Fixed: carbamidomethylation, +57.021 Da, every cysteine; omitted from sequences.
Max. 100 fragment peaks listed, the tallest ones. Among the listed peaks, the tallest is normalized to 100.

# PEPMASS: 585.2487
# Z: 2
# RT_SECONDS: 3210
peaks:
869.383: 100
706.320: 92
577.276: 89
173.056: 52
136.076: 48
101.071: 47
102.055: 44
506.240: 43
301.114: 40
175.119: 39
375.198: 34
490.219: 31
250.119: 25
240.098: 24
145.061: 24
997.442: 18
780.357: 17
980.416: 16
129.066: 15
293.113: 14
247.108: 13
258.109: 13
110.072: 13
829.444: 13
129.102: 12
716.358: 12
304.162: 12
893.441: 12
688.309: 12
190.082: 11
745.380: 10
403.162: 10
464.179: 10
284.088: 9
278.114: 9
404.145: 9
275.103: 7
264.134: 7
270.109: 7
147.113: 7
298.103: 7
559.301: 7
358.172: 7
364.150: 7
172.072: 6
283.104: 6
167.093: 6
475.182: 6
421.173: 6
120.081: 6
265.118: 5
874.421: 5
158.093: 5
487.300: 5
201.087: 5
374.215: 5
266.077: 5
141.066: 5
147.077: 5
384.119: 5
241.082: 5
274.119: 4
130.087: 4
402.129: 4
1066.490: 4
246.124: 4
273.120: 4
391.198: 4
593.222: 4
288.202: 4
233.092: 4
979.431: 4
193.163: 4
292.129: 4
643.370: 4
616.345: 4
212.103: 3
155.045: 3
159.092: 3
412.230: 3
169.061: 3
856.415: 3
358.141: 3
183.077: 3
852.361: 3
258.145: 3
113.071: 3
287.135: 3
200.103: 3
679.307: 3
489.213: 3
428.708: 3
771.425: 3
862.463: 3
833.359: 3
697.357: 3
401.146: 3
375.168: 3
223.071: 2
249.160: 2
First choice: [+43.0058]-EQYEAMAER, 99%
Mods: carbamylation on the N-terminus; Chemical formula: C47H72N14O19S; Share of listed intensity explained: 68%; Protein: Keratin, type I cytoskeletal 13 (KRT13, P13646); Residues: 279-287; Order not shown by the fragments: none
Peak labels: 101.071 [Q immonium]; 102.055 [E immonium]; 136.076 [Y immonium]; 145.061 [a1]; 158.093 [y1-NH3]; 173.056 [b1]; 175.119 [y1]; 183.077 [internal-EA-H2O]; 201.087 [internal-EA]; 264.134 [internal-QY-CO]; 265.118 [internal-YE-CO]; 273.120 [a2]; 275.103 [internal-YE-H2O]; 283.104 [b2-H2O]; 284.088 [b2-NH3]; 287.135 [y2-NH3]; 292.129 [internal-QY]; 293.113 [internal-YE]; 301.114 [b2]; 304.162 [y2]; 358.172 [y3-NH3]; 364.150 [internal-YEA]; 375.198 [y3]; 403.162 [internal-EAMA]; 421.173 [internal-QYE]; 464.179 [b3]; 489.213 [y4-NH3]; 490.219 [y8-H2O 2+]; 506.240 [y4]; 577.276 [y5]; 593.222 [b4]; 688.309 [y6-H2O]; 706.320 [y6]; 852.361 [y7-NH3]; 869.383 [y7]; 979.431 [y8-H2O]; 980.416 [y8-NH3]; 997.442 [y8]

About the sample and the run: Organism: Homo sapiens. Recorded for this sample: material: saliva; clinical group: healthy; fraction: 4. Digestion: trypsin. The fragmentation method was HCD.